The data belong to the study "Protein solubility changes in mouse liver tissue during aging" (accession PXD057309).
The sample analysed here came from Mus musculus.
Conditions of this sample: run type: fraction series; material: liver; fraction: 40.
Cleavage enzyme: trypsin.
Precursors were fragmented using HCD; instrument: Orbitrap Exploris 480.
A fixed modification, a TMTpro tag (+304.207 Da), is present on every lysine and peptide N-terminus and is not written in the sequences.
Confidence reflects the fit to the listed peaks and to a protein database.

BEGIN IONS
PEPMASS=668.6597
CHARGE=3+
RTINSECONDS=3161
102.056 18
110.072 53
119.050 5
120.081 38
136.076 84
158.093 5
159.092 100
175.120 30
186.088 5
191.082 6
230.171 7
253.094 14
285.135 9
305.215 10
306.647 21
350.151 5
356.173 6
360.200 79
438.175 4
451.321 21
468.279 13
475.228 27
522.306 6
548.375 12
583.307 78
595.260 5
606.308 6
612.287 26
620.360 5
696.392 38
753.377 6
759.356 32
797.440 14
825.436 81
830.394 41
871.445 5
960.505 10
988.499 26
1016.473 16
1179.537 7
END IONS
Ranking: {"YDLEYWAFHDGQR": "high"}
PTMs: only the fixed ones
Theoretical neutral mass: 2002.9498 Da
Precursor mass error: +3.7 ppm
Matched intensity: 92%
Protein match: Tripartite motif-containing protein 14 (Trim14, Q8BVW3)
Protein positions: 365-377
Measured neutral mass: 2002.957 Da
Residues whose order the peaks leave open: G11-Q12
Matched peaks:
m/z 159.092: immonium W
m/z 136.076: immonium Y
m/z 825.436: b4
m/z 360.200: y3
m/z 583.307: b2
m/z 110.072: immonium H
m/z 830.394: y7
m/z 120.081: immonium F
m/z 696.392: b3
m/z 759.356: y6
m/z 175.120: y1
m/z 475.228: y4
m/z 988.499: b5
m/z 612.287: y5
m/z 306.647: y5++
m/z 102.056: immonium E
m/z 1016.473: y8
m/z 797.440: a4
m/z 253.094: internal HD
m/z 468.279: b1
m/z 960.505: a5
m/z 305.215: cleaved tag
m/z 285.135: internal FH
m/z 1179.537: y9
m/z 356.173: internal AFH
m/z 595.260: y5-NH3
m/z 158.093: y1-NH3
m/z 186.088: internal GQ
m/z 350.151: internal YW
m/z 438.175: internal HDGQ